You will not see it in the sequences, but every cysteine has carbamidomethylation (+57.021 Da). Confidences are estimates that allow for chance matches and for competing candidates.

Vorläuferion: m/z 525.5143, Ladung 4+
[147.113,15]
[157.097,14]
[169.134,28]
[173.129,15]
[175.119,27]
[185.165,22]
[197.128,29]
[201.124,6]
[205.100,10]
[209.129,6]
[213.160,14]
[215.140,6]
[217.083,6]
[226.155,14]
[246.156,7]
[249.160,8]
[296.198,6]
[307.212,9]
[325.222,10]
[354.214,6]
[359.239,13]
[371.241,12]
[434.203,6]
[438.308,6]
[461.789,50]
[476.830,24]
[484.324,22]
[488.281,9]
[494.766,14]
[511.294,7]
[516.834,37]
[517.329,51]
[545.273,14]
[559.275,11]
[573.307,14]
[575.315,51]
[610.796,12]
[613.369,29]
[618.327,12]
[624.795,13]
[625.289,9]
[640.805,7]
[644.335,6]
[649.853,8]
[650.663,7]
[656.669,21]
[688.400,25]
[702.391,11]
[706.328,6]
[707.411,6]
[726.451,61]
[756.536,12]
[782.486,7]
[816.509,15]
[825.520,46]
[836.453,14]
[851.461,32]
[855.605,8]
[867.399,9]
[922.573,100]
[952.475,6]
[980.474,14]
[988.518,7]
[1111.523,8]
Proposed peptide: MDTIRDEHLHYISELAR
Estimated confidence: 0.99
Bonds covered: 10 of 16; Neutral mass: 2098.028 Da
Matched peaks:
[147.113,15] (n/a)
[157.097,14] (n/a)
[169.134,28] (n/a)
[173.129,15] (n/a)
[175.119,27] (y1)
[185.165,22] (n/a)
[197.128,29] (n/a)
[201.124,6] (n/a)
[205.100,10] (n/a)
[209.129,6] (n/a)
[213.160,14] (n/a)
[215.140,6] (n/a)
[217.083,6] (n/a)
[226.155,14] (n/a)
[246.156,7] (y2)
[249.160,8] (n/a)
[296.198,6] (n/a)
[307.212,9] (n/a)
[325.222,10] (n/a)
[354.214,6] (n/a)
[359.239,13] (y3)
[371.241,12] (n/a)
[434.203,6] (n/a)
[438.308,6] (n/a)
[461.789,50] (n/a)
[476.830,24] (n/a)
[484.324,22] (n/a)
[488.281,9] (y4)
[494.766,14] (y8 2+)
[511.294,7] (n/a)
[516.834,37] (n/a)
[517.329,51] (n/a)
[545.273,14] (n/a)
[559.275,11] (n/a)
[573.307,14] (n/a)
[575.315,51] (y5)
[610.796,12] (n/a)
[613.369,29] (n/a)
[618.327,12] (y15 3+)
[624.795,13] (b10 2+)
[625.289,9] (n/a)
[640.805,7] (n/a)
[644.335,6] (n/a)
[649.853,8] (n/a)
[650.663,7] (n/a)
[656.669,21] (y16 3+)
[688.400,25] (y6)
[702.391,11] (n/a)
[706.328,6] (b11 2+)
[707.411,6] (n/a)
[726.451,61] (n/a)
[756.536,12] (n/a)
[782.486,7] (n/a)
[816.509,15] (n/a)
[825.520,46] (n/a)
[836.453,14] (n/a)
[851.461,32] (y7)
[855.605,8] (n/a)
[867.399,9] (n/a)
[922.573,100] (n/a)
[952.475,6] (n/a)
[980.474,14] (n/a)
[988.518,7] (y8)
[1111.523,8] (b9)
Probably co-isolated: KPVIELPVR (2+), giving 226.155 b2, 325.222 b3, 371.241 y3, 438.308 b4, 484.324 y4, 613.369 y5, 726.451 y6, 825.520 y7, 922.573 y8

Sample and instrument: Digestion protease: trypsin. How were the spectra acquired? On Q Exactive HF-X, using HCD.